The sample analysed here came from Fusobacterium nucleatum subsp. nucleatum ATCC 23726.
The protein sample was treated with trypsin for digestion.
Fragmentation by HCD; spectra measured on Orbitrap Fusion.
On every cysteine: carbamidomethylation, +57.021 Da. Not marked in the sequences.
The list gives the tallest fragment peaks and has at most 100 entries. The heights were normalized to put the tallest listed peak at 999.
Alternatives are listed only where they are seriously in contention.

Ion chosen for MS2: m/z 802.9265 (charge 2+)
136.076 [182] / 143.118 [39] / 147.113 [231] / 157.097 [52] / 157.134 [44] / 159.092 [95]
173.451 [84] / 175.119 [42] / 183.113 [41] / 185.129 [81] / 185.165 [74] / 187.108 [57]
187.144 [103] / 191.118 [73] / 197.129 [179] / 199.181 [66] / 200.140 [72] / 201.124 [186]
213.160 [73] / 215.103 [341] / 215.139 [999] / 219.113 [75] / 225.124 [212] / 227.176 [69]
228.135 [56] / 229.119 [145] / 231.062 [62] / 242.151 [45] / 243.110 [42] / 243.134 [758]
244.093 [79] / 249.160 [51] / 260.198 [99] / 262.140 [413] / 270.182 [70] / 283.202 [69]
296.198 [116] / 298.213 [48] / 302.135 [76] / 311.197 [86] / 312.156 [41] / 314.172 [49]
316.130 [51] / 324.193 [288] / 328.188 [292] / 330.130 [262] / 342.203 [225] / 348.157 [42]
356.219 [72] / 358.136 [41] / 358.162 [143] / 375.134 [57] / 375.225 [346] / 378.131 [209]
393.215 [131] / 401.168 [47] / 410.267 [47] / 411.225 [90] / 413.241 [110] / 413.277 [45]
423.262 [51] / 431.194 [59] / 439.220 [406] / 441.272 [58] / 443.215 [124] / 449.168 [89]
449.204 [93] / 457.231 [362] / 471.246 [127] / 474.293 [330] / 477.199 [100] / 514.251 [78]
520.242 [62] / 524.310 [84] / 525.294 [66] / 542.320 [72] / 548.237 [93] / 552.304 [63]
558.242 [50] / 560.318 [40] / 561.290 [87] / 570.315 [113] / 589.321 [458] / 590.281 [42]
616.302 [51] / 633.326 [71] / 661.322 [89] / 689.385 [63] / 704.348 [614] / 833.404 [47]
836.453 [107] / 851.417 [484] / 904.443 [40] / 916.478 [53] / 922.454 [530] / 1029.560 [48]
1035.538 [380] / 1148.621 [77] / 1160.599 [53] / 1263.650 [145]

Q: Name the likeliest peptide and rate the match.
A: {"ELVDILAFN[Deamidated]DVIDK": "99%"}

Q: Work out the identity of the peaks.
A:
| m/z | ion |
|---|---|
| 147.11 | y1 |
| 157.13 | int(LA-CO) |
| 185.13 | int(LA) |
| 185.17 | int(LV-CO) |
| 187.11 | int(VD-CO) |
| 191.12 | int(AF-CO) |
| 199.18 | int(IL-CO) |
| 201.12 | int(DI-CO) |
| 213.16 | int(LV) |
| 215.10 | int(VD) |
| 215.14 | a2 |
| 219.11 | int(AF) |
| 225.12 | b2-H2O |
| 227.18 | int(IL) |
| 229.12 | int(DI) |
| 231.06 | int(N[Deamidated]D) |
| 243.13 | b2 |
| 262.14 | y2 |
| 298.21 | int(ILA) |
| 324.19 | b3-H2O |
| 328.19 | int(LVD) |
| 330.13 | int(N[Deamidated]DV) |
| 342.20 | b3 |
| 375.23 | y3 |
| 378.13 | int(FN[Deamidated]D) |
| 413.24 | int(DILA) |
| 439.22 | b4-H2O |
| 441.27 | int(LVDI) |
| 443.22 | int(N[Deamidated]DVI) |
| 449.17 | int(AFN[Deamidated]D) |
| 457.23 | b4 |
| 474.29 | y4 |
| 477.20 | int(FN[Deamidated]DV) |
| 542.32 | a5 |
| 552.30 | b5-H2O |
| 570.32 | b5 |
| 589.32 | y5 |
| 704.35 | y6 |
| 833.40 | y7-H2O |
| 851.42 | y7 |
| 904.44 | y8-H2O |
| 922.45 | y8 |
| 1035.54 | y9 |
| 1148.62 | y10 |
| 1263.65 | y11 |

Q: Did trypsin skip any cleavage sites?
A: The peptide contains none.